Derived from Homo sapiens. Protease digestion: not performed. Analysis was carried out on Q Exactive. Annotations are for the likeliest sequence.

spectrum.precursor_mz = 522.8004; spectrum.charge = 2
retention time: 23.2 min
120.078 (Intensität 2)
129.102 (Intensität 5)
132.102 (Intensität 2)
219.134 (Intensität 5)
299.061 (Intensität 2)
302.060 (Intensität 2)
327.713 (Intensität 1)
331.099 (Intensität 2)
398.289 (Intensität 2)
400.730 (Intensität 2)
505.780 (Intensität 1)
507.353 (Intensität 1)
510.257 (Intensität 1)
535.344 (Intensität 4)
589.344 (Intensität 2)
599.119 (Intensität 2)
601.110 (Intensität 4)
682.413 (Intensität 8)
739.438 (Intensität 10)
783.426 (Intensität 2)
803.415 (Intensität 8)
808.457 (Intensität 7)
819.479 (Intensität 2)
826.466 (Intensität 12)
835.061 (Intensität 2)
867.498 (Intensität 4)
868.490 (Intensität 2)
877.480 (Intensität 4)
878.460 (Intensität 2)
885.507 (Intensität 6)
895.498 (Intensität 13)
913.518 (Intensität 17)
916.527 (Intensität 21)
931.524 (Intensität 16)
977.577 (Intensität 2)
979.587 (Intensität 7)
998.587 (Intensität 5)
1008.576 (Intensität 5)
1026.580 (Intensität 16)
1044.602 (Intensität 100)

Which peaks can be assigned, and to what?
132.102: y1 +L, 219.134: y2 +S, 510.257: y5 +FGS, 803.415: y7 +RH, 398.289: b3 +KLR, 535.344: b4 +H, 682.413: b5 +F, 739.438: b6 +G, 826.466: b7 +S, 808.457: b7-H2O, 895.498: b8-H2O, 507.353: a4, 1044.602: p, 120.078: F immonium

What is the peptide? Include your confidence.
KLRHFGSSL
Assignment confidence: 0.99